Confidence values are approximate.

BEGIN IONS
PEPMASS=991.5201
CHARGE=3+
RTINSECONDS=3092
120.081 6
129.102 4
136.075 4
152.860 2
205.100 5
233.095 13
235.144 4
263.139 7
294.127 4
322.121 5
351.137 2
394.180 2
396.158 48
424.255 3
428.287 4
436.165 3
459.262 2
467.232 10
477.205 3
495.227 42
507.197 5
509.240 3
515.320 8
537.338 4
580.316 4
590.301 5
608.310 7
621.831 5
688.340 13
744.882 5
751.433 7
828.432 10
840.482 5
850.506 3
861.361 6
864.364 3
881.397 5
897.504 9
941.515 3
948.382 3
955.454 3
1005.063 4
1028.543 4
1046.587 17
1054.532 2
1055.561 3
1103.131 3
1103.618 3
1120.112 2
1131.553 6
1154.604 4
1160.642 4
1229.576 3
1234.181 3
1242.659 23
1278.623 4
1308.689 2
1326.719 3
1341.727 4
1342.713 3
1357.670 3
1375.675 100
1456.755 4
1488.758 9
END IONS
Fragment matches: immonium F at 120.081, a2 at 294.127, b2 at 322.121, b3 at 436.165, b4 at 507.197, y11²⁺ at 621.831, y7 at 828.432, b7-NH3 at 864.364, b7 at 881.397, y8 at 941.515, y19²⁺ at 1046.587, y20²⁺ at 1103.131, y11 at 1242.659, y12 at 1341.727, y13 at 1456.755
Assignment: FC[Propionamide]NAFNIPLVNLVDVPGFLPGKNQER
Estimated confidence: 0.40
Neutral mass: 2971.538 Da

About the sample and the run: Source species: Akkermansia muciniphila ATCC BAA-835. Protease for the digest: trypsin. Recorded with HCD fragmentation (instrument: Orbitrap Exploris 480).